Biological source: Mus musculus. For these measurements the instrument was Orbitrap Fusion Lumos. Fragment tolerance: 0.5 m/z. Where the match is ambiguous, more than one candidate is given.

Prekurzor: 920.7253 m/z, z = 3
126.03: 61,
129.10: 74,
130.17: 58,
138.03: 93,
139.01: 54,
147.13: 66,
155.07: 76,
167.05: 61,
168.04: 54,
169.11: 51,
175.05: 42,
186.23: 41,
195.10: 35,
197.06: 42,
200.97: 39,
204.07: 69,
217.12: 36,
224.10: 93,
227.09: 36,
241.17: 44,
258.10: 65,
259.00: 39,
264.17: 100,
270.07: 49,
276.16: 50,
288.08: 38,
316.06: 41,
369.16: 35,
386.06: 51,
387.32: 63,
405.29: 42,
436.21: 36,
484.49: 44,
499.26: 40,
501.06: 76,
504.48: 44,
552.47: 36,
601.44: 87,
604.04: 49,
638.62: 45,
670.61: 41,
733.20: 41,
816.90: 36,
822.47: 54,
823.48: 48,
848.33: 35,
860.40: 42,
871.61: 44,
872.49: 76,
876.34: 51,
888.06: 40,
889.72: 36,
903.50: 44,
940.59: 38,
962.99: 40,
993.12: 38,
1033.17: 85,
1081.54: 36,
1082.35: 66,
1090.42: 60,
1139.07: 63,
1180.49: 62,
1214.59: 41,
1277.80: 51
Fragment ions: none
Peptide: unidentified